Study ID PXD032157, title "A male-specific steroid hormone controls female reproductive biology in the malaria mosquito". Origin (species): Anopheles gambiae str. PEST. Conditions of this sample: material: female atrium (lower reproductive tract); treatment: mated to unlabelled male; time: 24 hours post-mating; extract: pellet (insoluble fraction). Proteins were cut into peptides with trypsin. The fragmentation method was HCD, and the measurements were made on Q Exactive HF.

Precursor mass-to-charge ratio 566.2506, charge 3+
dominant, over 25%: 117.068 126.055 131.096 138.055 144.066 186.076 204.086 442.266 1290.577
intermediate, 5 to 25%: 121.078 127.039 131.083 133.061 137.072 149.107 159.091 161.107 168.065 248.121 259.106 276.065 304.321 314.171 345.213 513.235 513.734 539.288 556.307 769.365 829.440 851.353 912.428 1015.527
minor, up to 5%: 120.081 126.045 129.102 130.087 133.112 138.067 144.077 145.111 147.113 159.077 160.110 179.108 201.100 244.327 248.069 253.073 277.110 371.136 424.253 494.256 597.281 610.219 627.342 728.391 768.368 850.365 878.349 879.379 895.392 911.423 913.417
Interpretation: DC(cam)WTTANPPTK, carrying O-linked sugar of composition HexNAc2 (+406.159 Da) at an undetermined site
Confidence in the match: 0.90
Ions assigned:
- y1, 147.11
- y3, 345.21
- y4, 442.27
- y5, 556.31
- y6, 627.34
- y6 2+, 314.17
- y7, 728.39
- y8, 829.44
- y9, 1015.53
- b2, 276.07
- y1-H2O, 129.10
- y1-NH3, 130.09
- y4-H2O, 424.25
- y5-NH3, 539.29
- a2, 248.07
- ox HexNAc fragment, 138.06
- ox HexNAc fragment, 144.07
- ox HexNAc-2H2O, 168.07
- ox HexNAc-H2O, 186.08
- ox HexNAc, 204.09
- Y0, 1290.58
- imm W, 159.09